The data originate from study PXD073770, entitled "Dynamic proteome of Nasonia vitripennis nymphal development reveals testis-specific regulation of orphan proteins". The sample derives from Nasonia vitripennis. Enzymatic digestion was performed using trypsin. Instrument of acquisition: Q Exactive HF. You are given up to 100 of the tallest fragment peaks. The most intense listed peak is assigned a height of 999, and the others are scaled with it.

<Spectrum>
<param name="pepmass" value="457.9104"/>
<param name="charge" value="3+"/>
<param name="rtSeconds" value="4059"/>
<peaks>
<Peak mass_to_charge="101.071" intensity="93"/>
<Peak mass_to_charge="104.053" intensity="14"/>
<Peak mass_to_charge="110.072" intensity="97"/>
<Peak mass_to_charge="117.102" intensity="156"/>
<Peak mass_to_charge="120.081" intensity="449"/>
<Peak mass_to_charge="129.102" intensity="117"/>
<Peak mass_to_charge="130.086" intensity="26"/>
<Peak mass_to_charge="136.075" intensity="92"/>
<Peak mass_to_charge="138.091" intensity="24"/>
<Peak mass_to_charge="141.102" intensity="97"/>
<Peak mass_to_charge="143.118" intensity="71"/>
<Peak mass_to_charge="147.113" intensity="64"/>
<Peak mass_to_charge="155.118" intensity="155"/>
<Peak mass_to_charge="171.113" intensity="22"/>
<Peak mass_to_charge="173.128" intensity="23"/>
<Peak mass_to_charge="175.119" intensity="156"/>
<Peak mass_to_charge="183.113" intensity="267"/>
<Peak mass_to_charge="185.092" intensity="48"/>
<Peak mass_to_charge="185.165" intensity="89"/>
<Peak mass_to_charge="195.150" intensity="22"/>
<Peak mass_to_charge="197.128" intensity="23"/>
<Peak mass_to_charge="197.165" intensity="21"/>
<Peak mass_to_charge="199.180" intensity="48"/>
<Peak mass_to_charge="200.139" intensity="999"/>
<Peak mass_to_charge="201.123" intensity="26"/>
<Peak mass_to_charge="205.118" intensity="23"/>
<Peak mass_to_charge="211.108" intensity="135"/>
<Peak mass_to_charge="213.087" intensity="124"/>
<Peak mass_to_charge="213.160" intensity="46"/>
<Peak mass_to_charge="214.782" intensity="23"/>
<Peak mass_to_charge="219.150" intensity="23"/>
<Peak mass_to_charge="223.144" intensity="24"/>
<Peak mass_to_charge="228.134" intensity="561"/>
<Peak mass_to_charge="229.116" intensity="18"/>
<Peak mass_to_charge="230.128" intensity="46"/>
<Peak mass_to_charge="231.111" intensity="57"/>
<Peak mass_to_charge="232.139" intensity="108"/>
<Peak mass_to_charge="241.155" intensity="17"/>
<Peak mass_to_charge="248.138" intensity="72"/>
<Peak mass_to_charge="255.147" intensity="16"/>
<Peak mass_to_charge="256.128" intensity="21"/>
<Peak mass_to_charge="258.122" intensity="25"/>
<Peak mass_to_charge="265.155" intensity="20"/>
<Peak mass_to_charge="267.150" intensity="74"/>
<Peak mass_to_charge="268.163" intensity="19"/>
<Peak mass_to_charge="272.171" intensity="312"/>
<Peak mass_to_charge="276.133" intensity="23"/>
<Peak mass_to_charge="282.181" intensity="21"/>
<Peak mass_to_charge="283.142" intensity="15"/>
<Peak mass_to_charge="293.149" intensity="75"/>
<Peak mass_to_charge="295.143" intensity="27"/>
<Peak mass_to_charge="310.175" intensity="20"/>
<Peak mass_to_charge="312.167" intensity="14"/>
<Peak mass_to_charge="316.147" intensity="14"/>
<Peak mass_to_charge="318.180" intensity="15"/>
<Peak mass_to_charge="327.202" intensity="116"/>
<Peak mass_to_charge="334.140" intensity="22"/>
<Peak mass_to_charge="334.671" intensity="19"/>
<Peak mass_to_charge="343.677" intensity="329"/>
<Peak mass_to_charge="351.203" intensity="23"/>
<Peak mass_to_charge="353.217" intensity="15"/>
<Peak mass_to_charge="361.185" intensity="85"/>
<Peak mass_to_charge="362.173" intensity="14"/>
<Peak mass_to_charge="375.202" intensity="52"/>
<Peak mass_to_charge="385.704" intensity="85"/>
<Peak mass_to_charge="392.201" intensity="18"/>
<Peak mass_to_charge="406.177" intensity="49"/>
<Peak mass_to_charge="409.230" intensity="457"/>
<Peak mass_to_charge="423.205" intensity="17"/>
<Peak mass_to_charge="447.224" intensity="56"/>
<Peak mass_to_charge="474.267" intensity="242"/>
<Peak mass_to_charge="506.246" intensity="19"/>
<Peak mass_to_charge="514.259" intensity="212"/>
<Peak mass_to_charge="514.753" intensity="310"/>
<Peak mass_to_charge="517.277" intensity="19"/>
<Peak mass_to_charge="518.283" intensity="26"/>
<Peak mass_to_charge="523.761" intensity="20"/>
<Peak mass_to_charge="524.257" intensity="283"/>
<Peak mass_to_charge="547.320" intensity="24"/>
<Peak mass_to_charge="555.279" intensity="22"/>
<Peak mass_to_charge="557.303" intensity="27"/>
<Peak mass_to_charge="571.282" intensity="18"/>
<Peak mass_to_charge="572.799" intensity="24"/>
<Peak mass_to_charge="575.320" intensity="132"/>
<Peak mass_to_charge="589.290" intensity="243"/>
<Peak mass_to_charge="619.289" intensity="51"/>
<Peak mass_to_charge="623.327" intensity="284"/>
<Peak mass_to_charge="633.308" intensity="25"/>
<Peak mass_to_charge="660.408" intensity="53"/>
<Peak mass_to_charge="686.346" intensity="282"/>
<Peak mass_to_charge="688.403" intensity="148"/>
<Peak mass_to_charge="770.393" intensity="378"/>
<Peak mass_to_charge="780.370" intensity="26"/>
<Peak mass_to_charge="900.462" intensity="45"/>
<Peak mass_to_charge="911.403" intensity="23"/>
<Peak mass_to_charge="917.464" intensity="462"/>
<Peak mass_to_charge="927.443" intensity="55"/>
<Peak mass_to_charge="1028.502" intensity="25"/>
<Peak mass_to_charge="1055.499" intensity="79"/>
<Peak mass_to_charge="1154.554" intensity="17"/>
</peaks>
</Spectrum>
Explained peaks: Q immonium = 101.071, H immonium = 110.072, F immonium = 120.081, y1 = 175.119, internal LV-CO = 185.165, a2 = 200.139, y3 2+ = 205.118, b2-NH3 = 211.108, internal LV = 213.160, b2 = 228.134, internal QF-CO = 248.138, y2-NH3 = 255.147, internal FF-CO = 267.150, y2 = 272.171, internal QF = 276.133, internal FF = 295.143, b3-NH3 = 310.175, y5 2+ = 312.167, b3 = 327.202, internal FVD = 362.173, internal VQF = 375.202, y6 2+ = 385.704, y3-NH3 = 392.201, y3 = 409.230, internal QFF = 423.205, y4-H2O = 506.246, y8-H2O 2+ = 514.259, y8-NH3 2+ = 514.753, y4 = 524.257, y9 2+ = 572.799, y5 = 623.327, y6 = 770.393, y7 = 917.464, y8-NH3 = 1028.502
Call: NLVQFFVDHPR [secure, 99%]
Elemental formula: C64H94N18O16
Calculated mass: 1370.7095 Da
Precursor error: -0.1 ppm
Matched intensity: 59%
Backbone bonds with an ion: 9 of 10
Protein: G domain-containing protein (100119416, A0A7M7G4G5)
Location: 232-242
Species: Nasonia vitripennis
Observed mass: 1370.709 Da
Looks chimeric with: KIEFGLPDLEGR/3 at m/z 458.59, with y2 = 232.139, y3 = 361.185, y4 = 474.267, b5 = 575.320, y5 = 589.290, y6 = 686.346, b6 = 688.403